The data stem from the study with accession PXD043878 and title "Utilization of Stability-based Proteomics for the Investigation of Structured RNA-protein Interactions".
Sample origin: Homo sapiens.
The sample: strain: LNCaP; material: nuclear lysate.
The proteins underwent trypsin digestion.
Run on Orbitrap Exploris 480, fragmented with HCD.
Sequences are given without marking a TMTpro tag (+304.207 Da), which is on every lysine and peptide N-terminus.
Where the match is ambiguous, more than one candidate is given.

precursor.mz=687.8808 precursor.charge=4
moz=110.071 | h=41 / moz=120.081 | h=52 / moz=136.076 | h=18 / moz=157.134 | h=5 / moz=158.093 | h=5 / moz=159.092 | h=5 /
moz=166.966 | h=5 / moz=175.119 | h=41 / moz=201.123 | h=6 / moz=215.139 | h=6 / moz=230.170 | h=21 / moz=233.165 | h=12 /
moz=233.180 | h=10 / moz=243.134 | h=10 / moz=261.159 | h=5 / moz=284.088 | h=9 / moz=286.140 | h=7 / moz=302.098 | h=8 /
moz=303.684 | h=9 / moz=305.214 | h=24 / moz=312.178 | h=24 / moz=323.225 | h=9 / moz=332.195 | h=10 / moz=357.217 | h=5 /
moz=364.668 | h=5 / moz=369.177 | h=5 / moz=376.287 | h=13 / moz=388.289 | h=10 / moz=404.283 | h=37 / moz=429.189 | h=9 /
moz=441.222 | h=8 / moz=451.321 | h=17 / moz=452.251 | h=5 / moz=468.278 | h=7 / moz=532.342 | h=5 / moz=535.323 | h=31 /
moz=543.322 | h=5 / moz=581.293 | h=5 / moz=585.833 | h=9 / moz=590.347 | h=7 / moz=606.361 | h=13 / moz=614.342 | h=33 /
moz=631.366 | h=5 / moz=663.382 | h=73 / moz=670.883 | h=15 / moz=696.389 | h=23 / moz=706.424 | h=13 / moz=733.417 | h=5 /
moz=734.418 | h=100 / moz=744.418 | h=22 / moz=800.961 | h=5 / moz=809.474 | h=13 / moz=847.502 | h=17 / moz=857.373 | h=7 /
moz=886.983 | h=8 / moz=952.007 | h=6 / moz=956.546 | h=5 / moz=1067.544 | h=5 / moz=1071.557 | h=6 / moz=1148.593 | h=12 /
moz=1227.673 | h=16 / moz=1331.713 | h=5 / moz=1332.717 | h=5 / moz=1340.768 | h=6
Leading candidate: VMAGALEGDIFIGPKAEEHR
Confidence: more likely than not, 70%
Other candidates: VMAGALEGDLFIGPKAEEHR (less likely, 25%)
Measured neutral mass: 2747.494 Da
Peaks accounted for (best match): 110.071 immonium H; 120.081 immonium F; 158.093 y1-NH3; 175.119 y1; 215.139 internal LE-CO; 233.165 internal IF-CO; 243.134 internal LE; 261.159 internal IF; 284.088 internal EGD-H2O; 286.140 internal GDI; 302.098 internal EGD; 305.214 tag ion; 312.178 y2; 376.287 a1; 404.283 b1; 441.222 y3; 535.323 b2; 585.833 y7^2; 606.361 b3; 614.342 y8^2; 663.382 b4; 670.883 y9^2; 706.424 a5; 734.418 b5; 744.418 y10^2; 800.961 y11^2; 847.502 b6; 886.983 y13^2; 1148.593 b9; 1227.673 y8; 1340.768 y9